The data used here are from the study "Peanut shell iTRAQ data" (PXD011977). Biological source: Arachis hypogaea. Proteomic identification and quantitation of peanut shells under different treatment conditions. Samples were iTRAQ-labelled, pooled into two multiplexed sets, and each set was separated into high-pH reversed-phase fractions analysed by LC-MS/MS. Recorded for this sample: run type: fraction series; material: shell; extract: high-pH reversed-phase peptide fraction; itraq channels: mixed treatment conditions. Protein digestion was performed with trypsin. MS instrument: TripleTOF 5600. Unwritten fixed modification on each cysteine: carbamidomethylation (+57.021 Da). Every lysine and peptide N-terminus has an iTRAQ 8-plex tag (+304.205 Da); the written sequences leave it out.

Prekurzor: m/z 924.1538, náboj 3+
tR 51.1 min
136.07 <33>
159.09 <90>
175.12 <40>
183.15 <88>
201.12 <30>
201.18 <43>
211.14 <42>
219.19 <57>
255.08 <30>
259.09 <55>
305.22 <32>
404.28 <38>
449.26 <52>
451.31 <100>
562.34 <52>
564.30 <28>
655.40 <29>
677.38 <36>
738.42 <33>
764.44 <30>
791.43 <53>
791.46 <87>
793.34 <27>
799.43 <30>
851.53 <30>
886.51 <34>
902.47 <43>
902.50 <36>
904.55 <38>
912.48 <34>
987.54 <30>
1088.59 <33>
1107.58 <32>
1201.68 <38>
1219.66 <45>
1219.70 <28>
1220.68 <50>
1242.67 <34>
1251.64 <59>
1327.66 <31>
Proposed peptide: SGDLPQPIMLSTGQEFTFTIQR
Estimated confidence: 0.90
Other candidates: n/a
Mods: only the fixed ones; Monoisotopic mass: 2769.4314 Da; Precursor mass error: +2.9 ppm; Bonds covered: 7 of 21; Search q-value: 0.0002; Order taken from the database: S1-G2, P5-Q6, P7-S11, T12-E15, F16-Q21
Peak assignments: y1 (175.12); b2 (449.26); b3 (564.30); b4 (677.38); b6 (902.50); y7 (912.48); y11 (1327.66)